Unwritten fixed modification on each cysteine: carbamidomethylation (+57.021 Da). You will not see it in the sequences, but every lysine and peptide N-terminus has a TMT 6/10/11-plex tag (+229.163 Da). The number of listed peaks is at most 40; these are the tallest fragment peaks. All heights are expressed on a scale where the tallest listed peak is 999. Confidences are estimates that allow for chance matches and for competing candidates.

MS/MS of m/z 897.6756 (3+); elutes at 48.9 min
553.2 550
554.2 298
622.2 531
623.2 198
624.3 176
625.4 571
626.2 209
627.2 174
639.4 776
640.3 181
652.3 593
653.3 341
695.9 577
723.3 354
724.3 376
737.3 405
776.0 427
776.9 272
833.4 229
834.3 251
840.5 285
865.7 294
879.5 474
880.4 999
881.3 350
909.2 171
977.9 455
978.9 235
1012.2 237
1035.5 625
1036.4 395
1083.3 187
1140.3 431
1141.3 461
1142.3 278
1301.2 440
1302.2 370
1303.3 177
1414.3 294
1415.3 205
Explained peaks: 639.4 b10++; 1035.5 b16++; 695.9 b11++; 622.2 y5; 1141.3 y9; 977.9 b15++; 1301.2 y10; 1140.3 b9; 776.0 b12++; 737.3 y6; 724.3 b4; 1302.2 y10 isotope; 1414.3 y11; 840.5 b13++; 1142.3 y9 isotope; 834.3 y7-H2O; 1012.2 y8; 1415.3 y11 isotope; 623.2 y5 isotope; 1083.3 b8; 909.2 b6
Best match: CSCSGQSSGHLCECDDASCER - 99%
Mods: only the fixed ones | Chemical formula: C96[13C]4H160N33[15N]O43S5 | Precursor error: -1.4 ppm | Observed mass: 2690.005 Da | Residues whose order the peaks leave open: C1-S4, G5-Q6, C14-D15, A17-R21

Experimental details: The study covers Homo sapiens and Bos taurus. Sample details: strain: MM.1S; material: cells. enzyme=trypsin. Instrument = Orbitrap Fusion Lumos; fragmentation = CID. Fragment tolerance: 0.5 m/z.